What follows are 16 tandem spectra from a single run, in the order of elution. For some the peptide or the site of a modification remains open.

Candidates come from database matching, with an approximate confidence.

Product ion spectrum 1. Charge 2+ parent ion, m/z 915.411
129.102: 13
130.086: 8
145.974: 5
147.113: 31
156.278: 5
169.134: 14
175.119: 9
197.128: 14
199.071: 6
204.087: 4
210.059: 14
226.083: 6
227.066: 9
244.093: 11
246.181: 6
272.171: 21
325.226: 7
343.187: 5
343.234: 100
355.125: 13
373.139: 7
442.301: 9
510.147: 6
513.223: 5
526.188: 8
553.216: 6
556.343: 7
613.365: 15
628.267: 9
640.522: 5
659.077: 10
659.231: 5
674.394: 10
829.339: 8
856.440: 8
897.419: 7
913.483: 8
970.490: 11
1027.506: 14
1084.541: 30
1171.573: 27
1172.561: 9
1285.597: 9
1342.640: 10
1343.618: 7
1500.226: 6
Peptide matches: {"EDQNGNSGGGGGGEGNVPVK isolated at M+1": 0.99}
Matched intensity: 69%
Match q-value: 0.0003
Source protein: Dynamin-like GTPase OPA1, mitochondrial (eat-3, Q18965)
Precursor neutral mass: 1828.807 Da (M+1 peak)
Peaks accounted for:
129.102 → y1-H2O
130.086 → y1-NH3
147.113 → y1
169.134 → int. VP-CO
197.128 → int. VP
227.066 → b2-H2O
244.093 → int. DQ
246.181 → y2
343.234 → y3
355.125 → b3-H2O
373.139 → b3
442.301 → y4
526.188 → b5-H2O
556.343 → y5
613.365 → y6
856.440 → y9
913.483 → y10
970.490 → y11
1027.506 → y12
1084.541 → y13
1171.573 → y14
1285.597 → y15
1342.640 → y16

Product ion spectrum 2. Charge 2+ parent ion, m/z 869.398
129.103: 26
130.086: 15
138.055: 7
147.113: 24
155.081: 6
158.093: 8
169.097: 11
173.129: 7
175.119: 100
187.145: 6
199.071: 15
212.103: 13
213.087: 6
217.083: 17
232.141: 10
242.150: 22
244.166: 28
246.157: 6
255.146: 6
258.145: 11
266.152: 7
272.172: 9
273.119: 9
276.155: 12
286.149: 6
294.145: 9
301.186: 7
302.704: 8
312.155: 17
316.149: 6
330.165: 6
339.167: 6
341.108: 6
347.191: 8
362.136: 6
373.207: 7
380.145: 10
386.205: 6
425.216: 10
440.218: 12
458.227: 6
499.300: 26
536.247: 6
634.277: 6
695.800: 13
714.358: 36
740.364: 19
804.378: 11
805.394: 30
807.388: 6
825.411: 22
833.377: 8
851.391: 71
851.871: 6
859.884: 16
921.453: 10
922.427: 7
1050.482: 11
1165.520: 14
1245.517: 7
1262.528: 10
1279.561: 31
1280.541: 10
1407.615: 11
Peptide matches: {"ESLQNDETQREMEK isolated at M+1": 0.99}
Matched intensity: 33%
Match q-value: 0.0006
Source protein: Putative endoplasmic reticulum metallopeptidase 1-B (C44B7.11, Q18600)
Precursor neutral mass: 1736.781 Da (M+1 peak)
Peaks accounted for:
129.103 → y1-H2O
130.086 → y1-NH3
147.113 → y1
199.071 → b2-H2O
217.083 → b2
258.145 → y2-H2O
276.155 → y2
312.155 → b3-H2O
330.165 → b3
440.218 → b4-H2O
458.227 → b4
536.247 → y4
695.800 → y11-NH3++
804.378 → y13++
859.884 → precursor-H2O++
921.453 → y7
1050.482 → y8
1165.520 → y9
1262.528 → y10-NH3
1279.561 → y10
1407.615 → y11

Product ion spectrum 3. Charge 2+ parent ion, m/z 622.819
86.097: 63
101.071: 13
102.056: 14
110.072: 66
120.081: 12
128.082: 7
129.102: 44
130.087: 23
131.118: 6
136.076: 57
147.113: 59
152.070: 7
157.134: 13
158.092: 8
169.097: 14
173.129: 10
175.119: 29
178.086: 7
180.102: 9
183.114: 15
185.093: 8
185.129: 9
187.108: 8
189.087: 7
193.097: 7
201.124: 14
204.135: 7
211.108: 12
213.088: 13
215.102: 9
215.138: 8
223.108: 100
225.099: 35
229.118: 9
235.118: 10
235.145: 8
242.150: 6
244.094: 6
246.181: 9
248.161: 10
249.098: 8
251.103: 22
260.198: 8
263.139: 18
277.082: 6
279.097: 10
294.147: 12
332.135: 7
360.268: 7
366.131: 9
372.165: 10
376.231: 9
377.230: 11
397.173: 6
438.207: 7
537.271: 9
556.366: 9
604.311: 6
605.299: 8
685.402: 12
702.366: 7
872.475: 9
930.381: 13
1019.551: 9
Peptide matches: unidentified
Precursor neutral mass: 1243.623 Da

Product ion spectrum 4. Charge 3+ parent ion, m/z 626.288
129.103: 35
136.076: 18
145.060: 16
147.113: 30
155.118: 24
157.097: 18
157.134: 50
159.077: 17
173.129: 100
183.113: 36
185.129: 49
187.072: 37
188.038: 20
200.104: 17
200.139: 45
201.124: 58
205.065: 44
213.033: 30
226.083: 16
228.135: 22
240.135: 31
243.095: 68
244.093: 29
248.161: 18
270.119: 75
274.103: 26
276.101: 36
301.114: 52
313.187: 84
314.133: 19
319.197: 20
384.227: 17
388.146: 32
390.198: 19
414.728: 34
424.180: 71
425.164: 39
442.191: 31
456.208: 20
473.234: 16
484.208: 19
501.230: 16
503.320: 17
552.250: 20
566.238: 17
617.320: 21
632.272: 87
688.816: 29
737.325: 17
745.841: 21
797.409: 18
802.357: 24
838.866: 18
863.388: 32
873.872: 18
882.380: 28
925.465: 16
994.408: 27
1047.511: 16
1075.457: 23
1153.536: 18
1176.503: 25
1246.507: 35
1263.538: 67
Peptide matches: {"LSGENISTSGERDNFHN": 0.99}
Matched intensity: 42%
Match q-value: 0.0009
Source protein: Calponin-homology (CH) domain-containing protein (cpn-3, O01542)
Precursor neutral mass: 1875.842 Da
Specificity: one end was not made by the enzyme
Peaks accounted for:
173.129 → a2
183.113 → b2-H2O
201.124 → b2
240.135 → b3-H2O
270.119 → y2
274.103 → int. SGE
301.114 → int. GEN
388.146 → int. SGEN
473.234 → a5
484.208 → b5-NH3
501.230 → b5
632.272 → y11++
688.816 → y12++
737.325 → y13-NH3++
745.841 → y13++
802.357 → y6
838.866 → y15++
873.872 → y16-NH3++
882.380 → y16++
1075.457 → y9
1176.503 → y10
1246.507 → y11-NH3
1263.538 → y11

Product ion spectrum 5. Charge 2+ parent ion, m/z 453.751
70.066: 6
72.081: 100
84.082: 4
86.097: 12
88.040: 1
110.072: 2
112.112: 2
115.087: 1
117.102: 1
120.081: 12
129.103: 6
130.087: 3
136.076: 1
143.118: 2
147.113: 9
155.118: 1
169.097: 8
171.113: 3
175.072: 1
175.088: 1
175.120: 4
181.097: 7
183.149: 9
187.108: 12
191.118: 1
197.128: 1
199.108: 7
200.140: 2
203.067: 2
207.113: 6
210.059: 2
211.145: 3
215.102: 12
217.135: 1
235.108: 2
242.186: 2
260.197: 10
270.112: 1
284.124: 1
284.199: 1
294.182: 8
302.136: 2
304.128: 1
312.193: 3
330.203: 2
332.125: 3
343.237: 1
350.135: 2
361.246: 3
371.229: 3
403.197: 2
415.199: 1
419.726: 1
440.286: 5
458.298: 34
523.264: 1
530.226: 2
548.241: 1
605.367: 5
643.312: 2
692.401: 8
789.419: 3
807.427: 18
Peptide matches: {"VN(deam)SFPTLK": 0.99}
Matched intensity: 83%
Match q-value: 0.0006
Source protein: Protein disulfide-isomerase 1 (pdi-1, Q17967)
Precursor neutral mass: 905.487 Da
Peaks accounted for:
70.066 → immonium P
72.081 → immonium V
84.082 → immonium K-NH3
86.097 → immonium L/I
120.081 → immonium F
129.103 → y1-H2O
130.087 → y1-NH3
147.113 → y1
171.113 → int. PT-CO
175.072 → int. N(deam)S-CO
181.097 → int. PT-H2O
187.108 → a2
199.108 → int. PT
203.067 → int. N(deam)S
207.113 → int. SF-CO
215.102 → b2
235.108 → int. SF
242.186 → y2-H2O
260.197 → y2
284.124 → b3-H2O
294.182 → y5-H2O++
302.136 → b3
312.193 → int. PTL
332.125 → int. N(deam)SF-H2O
343.237 → y3-H2O
350.135 → int. N(deam)SF
361.246 → y3
440.286 → y4-H2O
458.298 → y4
605.367 → y5
692.401 → y6
789.419 → y7-H2O
807.427 → y7

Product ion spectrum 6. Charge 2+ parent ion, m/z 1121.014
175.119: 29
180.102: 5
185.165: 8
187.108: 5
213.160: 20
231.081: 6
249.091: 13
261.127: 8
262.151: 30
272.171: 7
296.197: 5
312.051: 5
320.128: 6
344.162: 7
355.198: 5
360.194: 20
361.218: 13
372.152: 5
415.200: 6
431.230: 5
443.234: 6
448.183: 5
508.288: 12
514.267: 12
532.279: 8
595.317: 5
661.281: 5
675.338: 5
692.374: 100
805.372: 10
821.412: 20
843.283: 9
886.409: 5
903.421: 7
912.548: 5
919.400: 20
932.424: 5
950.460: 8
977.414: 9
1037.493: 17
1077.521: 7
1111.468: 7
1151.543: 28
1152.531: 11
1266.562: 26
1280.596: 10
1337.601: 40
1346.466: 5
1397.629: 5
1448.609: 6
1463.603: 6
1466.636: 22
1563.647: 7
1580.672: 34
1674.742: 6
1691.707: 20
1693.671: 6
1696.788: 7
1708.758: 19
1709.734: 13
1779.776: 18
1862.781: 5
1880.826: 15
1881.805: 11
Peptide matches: {"VLM(ox)TAQNEADNSEEPSFVSR isolated at M+1": 0.99}
Matched intensity: 77%
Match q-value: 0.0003
Source protein: Vinculin (deb-1, P19826)
Precursor neutral mass: 2240.013 Da (M+1 peak)
Peaks accounted for:
175.119 → y1
185.165 → a2
187.108 → int. VS
213.160 → b2
231.081 → int. M(ox)T-H2O
249.091 → int. M(ox)T
261.127 → int. LM(ox)
262.151 → y2
296.197 → b3-CH4SO
320.128 → int. M(ox)TA
360.194 → b3
361.218 → y3
372.152 → int. QNE
431.230 → int. PSFV
443.234 → b4-H2O
448.183 → int. M(ox)TAQ
508.288 → y4
514.267 → b5-H2O
532.279 → b5
595.317 → y5
675.338 → y6-NH3
692.374 → y6
821.412 → y7
886.409 → b8-NH3
903.421 → b8
950.460 → y8
1037.493 → y9
1151.543 → y10
1266.562 → y11
1337.601 → y12
1448.609 → y13-H2O
1466.636 → y13
1563.647 → y14-NH3
1580.672 → y14
1691.707 → y15-NH3
1708.758 → y15
1779.776 → y16
1862.781 → b17-NH3
1880.826 → y17

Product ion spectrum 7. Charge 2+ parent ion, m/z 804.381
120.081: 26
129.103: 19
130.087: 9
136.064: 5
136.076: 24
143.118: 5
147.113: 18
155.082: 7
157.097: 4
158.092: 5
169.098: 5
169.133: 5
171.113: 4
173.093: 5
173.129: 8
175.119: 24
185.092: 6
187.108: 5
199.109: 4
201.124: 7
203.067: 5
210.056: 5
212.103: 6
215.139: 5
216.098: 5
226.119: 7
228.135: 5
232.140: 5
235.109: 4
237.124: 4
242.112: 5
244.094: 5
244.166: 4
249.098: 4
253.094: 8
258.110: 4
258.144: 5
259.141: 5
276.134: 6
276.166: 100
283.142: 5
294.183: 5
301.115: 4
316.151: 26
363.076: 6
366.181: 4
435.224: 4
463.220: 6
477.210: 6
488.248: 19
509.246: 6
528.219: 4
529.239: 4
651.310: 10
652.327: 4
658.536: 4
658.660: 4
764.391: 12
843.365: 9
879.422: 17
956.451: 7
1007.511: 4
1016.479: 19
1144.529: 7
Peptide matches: {"SDLFQHDLYPDTR isolated at M+1": 0.99}
Matched intensity: 59%
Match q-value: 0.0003
Source protein: Coronin-like protein cor-1 (cor-1, Q21624)
Precursor neutral mass: 1606.747 Da (M+1 peak)
Peaks accounted for:
120.081 → immonium F
136.076 → immonium Y
158.092 → y1-NH3
175.119 → y1
203.067 → b2
253.094 → int. HD
259.141 → y2-NH3
276.134 → int. FQ
276.166 → y2
316.151 → b3
435.224 → a4
463.220 → b4
488.248 → y4
528.219 → int. FQHD
529.239 → int. HDLY
651.310 → y5
764.391 → y6
843.365 → b7
879.422 → y7
956.451 → b8
1016.479 → y8
1144.529 → y9

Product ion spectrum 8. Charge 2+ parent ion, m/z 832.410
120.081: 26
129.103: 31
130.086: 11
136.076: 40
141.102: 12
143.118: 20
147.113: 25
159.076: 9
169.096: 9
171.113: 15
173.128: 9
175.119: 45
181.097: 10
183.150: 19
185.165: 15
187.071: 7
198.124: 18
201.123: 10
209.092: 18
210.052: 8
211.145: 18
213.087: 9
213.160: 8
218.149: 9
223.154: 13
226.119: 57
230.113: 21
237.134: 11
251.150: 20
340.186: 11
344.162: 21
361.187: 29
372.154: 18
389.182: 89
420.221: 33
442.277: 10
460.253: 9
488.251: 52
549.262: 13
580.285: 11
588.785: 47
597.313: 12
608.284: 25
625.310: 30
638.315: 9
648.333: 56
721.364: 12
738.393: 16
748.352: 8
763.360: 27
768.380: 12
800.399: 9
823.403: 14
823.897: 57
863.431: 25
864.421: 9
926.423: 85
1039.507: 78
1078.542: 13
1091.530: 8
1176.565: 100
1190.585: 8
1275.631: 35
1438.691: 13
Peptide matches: {"M(ox)PVEVEVPPTTYER isolated at M+1": 0.25, "MP(ox)VEVEVPPTTYER isolated at M+1": 0.05}
The site of the modification is ambiguous.
Precursor neutral mass: 1662.805 Da (M+1 peak)
Peaks accounted for, assuming the first:
136.076 → immonium Y
175.119 → y1
181.097 → b2-CH4SO
344.162 → b3
748.352 → y6-H2O
800.399 → b7
823.403 → precursor-NH3++
863.431 → y7
1091.530 → y9
1190.585 → y10

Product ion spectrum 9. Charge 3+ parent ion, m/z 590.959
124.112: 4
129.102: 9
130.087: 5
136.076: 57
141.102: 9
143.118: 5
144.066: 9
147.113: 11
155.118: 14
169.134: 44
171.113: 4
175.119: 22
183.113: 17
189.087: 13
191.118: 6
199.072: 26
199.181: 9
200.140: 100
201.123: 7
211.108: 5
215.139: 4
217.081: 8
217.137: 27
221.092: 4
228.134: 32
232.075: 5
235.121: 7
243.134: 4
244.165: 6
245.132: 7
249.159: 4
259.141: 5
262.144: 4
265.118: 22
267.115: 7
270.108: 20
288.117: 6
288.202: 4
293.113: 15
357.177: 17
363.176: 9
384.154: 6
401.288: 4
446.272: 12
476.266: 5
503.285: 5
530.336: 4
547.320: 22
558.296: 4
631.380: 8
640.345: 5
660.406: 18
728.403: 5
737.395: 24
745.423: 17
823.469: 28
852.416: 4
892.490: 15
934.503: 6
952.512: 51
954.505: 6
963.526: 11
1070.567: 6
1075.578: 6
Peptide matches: {"LMYEYGYLPHQIDK isolated at M+1": 0.95}
Matched intensity: 19%
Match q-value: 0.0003
Precursor neutral mass: 1769.855 Da (M+1 peak)
Peaks accounted for:
129.102 → y1-H2O
130.087 → y1-NH3
136.076 → immonium Y
147.113 → y1
217.137 → a2
245.132 → b2
262.144 → y2
503.285 → y4
640.345 → y5
737.395 → y6
1070.567 → y9

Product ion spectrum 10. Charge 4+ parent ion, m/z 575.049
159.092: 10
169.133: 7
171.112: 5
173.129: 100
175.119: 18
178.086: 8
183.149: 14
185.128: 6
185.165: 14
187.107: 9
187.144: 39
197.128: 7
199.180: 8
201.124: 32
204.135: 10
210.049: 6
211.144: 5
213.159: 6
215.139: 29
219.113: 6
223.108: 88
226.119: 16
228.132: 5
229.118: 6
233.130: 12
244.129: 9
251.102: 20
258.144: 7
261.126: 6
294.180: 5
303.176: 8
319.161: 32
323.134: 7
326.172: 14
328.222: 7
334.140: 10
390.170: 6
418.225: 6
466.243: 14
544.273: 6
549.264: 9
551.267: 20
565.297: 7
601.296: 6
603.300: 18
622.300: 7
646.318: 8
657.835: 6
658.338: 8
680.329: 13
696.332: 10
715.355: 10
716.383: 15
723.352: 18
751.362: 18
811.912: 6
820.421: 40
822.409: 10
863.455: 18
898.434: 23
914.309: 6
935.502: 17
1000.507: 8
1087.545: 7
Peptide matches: {"SLVDDKPIDLNSHFIHYGAR": 0.99}
Matched intensity: 36%
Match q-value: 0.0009
Source protein: Alpha-mannosidase (aman-2, Q2PJ74)
Precursor neutral mass: 2296.167 Da
Specificity: one end was not made by the enzyme
Peaks accounted for:
173.129 → a2
175.119 → y1
201.124 → b2
303.176 → y3
326.172 → int. PID
466.243 → y4
544.273 → y9++
601.296 → y10++
603.300 → y5
657.835 → y11++
658.338 → b6
715.355 → y12++
716.383 → y6
811.912 → y14-NH3++
820.421 → y14++
863.455 → y7
1000.507 → y8
1087.545 → y9

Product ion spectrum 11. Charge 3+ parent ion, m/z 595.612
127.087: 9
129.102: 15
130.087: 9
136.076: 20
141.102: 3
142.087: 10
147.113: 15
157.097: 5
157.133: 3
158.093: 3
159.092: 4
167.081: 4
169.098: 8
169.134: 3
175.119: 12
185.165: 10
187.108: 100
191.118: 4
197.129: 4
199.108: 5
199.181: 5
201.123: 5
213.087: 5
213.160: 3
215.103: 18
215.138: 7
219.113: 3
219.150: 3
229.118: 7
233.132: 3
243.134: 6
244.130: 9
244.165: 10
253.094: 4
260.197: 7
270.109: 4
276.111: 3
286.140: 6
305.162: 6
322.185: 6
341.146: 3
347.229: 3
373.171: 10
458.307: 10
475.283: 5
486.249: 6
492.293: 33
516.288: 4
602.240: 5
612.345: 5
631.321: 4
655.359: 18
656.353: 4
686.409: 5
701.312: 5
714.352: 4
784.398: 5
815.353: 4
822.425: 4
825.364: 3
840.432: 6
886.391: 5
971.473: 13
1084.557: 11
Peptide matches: {"FAMHDVNANEYGIFR isolated at M+1": 0.95}
Matched intensity: 24%
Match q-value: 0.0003
Source protein: FERM domain-containing protein (tln-1, G5EGK1)
Precursor neutral mass: 1783.814 Da (M+1 peak)
Peaks accounted for:
136.076 → immonium Y
158.093 → y1-NH3
175.119 → y1
191.118 → a2
219.113 → b2
305.162 → y2-NH3
322.185 → y2
492.293 → y4
602.240 → b5
655.359 → y5
701.312 → b6
784.398 → y6
815.353 → b7
886.391 → b8

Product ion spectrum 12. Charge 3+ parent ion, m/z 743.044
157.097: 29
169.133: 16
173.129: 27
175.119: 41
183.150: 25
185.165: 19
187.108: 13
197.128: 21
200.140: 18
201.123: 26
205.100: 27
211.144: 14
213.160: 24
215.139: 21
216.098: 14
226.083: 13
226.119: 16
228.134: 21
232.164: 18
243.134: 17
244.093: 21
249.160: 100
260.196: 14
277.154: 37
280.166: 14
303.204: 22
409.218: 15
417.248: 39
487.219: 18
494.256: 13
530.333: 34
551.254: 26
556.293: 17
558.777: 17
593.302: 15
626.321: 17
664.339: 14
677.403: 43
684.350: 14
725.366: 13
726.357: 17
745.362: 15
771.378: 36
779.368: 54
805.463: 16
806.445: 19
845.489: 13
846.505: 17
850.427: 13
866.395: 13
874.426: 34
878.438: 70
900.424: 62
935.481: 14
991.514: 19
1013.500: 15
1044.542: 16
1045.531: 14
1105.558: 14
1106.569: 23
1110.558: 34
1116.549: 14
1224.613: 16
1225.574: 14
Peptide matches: {"YLTM(ox)LVHQNPIESQFYAR isolated at M+1": 0.99}
Matched intensity: 29%
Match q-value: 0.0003
Source protein: Activating signal cointegrator 1 complex subunit 3 (CELE_Y54E2A.4, Q9XWI1)
Precursor neutral mass: 2226.110 Da (M+1 peak)
Peaks accounted for:
175.119 → y1
249.160 → a2
277.154 → b2
409.218 → y3
556.293 → y4
558.777 → b9++
684.350 → y5
745.362 → y12++
771.378 → y6
900.424 → y7
1013.500 → y8
1110.558 → y9
1116.549 → b9
1224.613 → y10

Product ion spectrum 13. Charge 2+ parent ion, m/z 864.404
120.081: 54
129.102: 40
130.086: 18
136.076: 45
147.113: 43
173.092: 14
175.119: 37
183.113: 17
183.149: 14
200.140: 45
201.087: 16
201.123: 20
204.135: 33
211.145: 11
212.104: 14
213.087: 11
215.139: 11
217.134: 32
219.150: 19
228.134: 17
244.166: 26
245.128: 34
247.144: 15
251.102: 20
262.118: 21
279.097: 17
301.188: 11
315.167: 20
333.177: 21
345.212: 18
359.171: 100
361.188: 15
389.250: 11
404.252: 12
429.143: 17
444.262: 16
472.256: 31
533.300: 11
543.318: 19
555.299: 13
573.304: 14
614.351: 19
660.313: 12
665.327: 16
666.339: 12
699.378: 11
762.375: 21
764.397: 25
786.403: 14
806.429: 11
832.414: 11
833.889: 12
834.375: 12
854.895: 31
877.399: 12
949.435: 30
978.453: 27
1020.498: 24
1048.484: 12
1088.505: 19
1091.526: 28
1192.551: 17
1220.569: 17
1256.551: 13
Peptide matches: {"EAMDFLAYGDAPTTPK isolated at M+1": 0.99}
Matched intensity: 29%
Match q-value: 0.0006
Source protein: Ankyrin repeat and LEM domain-containing protein 2 homolog (lem-4, H2KZB2)
Precursor neutral mass: 1726.793 Da (M+1 peak)
Peaks accounted for:
120.081 → immonium F
129.102 → y1-H2O
130.086 → y1-NH3
136.076 → immonium Y
147.113 → y1
173.092 → a2
201.087 → b2
244.166 → y2
345.212 → y3
429.143 → b4-H2O
543.318 → y5
614.351 → y6
786.403 → y8
854.895 → precursor-H2O++
1020.498 → y10

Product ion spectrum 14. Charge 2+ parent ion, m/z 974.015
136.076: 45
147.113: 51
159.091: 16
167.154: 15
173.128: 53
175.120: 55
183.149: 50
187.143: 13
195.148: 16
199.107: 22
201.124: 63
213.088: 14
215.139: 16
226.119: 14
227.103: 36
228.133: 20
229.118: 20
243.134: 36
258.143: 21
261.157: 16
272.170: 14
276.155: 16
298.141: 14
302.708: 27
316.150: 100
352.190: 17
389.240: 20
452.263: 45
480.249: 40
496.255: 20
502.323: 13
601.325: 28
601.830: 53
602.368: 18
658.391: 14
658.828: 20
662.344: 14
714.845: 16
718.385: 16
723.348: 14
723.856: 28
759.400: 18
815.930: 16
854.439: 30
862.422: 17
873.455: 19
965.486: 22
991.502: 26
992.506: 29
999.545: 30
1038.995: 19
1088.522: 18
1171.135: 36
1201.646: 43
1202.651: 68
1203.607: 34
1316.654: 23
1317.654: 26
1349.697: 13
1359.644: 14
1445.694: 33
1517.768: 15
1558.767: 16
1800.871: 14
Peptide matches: {"SIDISLDPLHHDNLSIR isolated at M+2": 0.99}
Matched intensity: 39%
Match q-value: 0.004
Source protein: Mitochondrial Ribosomal Protein, Large (mrpl-53, Q7YX52)
Precursor neutral mass: 1946.015 Da (M+2 peak)
Peaks accounted for:
173.128 → a2
175.120 → y1
201.124 → b2
298.141 → b3-H2O
316.150 → b3
496.255 → y8++
601.325 → y10++
601.830 → y10++ isotope
602.368 → y5
658.828 → y11++
854.439 → y7
991.502 → y8
992.506 → y8 isotope
1201.646 → y10
1202.651 → y10 isotope
1316.654 → y11
1317.654 → y11 isotope

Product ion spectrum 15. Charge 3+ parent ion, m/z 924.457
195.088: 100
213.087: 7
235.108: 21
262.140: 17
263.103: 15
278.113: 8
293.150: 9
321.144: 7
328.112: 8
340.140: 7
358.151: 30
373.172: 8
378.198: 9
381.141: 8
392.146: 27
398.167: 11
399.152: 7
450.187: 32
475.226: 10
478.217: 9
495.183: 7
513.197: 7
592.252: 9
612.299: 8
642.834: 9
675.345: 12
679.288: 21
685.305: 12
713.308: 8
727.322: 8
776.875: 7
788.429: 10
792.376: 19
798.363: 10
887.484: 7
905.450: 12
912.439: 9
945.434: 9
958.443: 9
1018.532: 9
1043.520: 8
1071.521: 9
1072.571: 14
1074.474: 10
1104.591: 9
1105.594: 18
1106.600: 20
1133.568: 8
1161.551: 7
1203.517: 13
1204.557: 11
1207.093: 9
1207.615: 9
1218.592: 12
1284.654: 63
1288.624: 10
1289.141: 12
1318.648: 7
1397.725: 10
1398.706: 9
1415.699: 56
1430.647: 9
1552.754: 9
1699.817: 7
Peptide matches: {"GHYNNVSSVIFHPNADLILSNSEDK isolated at M+1": 0.99}
Matched intensity: 47%
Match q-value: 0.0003
Source protein: Coatomer subunit alpha (copa-1, Q9N4H7)
Precursor neutral mass: 2770.349 Da (M+1 peak)
Peaks accounted for:
195.088 → b2
262.140 → y2
278.113 → int. YN
340.140 → b3-H2O
358.151 → b3
373.172 → y3-H2O
398.167 → int. PNAD
478.217 → y4
592.252 → y5
679.288 → y6
685.305 → b6
776.875 → y14++
792.376 → y7
905.450 → y8
958.443 → b9
1018.532 → y9
1043.520 → y19++
1071.521 → b10
1133.568 → y10
1207.093 → y22++
1218.592 → b11
1288.624 → y23++
1318.648 → y12
1415.699 → y13
1552.754 → y14
1699.817 → y15

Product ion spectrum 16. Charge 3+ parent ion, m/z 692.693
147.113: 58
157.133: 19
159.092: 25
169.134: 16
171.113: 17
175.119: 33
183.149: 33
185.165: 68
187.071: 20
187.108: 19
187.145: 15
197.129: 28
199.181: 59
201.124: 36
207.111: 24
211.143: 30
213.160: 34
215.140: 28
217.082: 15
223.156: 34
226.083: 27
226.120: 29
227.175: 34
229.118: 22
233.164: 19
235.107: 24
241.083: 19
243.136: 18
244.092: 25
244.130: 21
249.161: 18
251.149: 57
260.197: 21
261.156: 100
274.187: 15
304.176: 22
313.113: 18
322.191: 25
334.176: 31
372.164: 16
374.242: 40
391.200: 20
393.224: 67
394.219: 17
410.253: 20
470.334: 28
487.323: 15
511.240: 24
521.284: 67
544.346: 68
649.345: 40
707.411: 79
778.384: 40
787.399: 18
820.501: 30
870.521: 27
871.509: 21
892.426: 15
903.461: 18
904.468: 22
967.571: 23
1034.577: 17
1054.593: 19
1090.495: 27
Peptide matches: {"HLAAQQENESFLYGLINK isolated at M+1": 0.99}
Matched intensity: 58%
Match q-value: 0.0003
Source protein: Protein sax-3 (sax-3, G5EBF1)
Precursor neutral mass: 2075.057 Da (M+1 peak)
Peaks accounted for:
147.113 → y1
171.113 → int. GL
199.181 → int. LI-CO
207.111 → int. SF-CO
217.082 → int. ES
223.156 → a2
226.083 → int. EN-H2O
227.175 → int. LI
235.107 → int. SF
244.092 → int. EN
244.130 → y2-NH3
251.149 → b2
261.156 → y2
304.176 → b3-H2O
322.191 → b3
334.176 → int. LYG
374.242 → y3
393.224 → b4
487.323 → y4
511.240 → b9++
521.284 → b5
544.346 → y5
649.345 → b6
707.411 → y6
778.384 → b7
820.501 → y7
892.426 → b8
967.571 → y8
1054.593 → y9
1090.495 → b10-H2O

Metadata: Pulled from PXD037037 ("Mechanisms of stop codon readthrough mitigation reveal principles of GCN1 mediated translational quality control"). Species listed for the study: Caenorhabditis elegans and Homo sapiens. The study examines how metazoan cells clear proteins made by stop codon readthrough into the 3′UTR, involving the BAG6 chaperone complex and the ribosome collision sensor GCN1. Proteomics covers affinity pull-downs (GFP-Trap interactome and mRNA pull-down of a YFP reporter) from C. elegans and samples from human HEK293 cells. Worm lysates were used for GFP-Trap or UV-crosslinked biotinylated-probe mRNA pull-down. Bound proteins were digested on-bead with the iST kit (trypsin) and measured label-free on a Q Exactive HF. Protein cleavage by trypsin. Spectra from Q Exactive HF, fragmentation method HCD.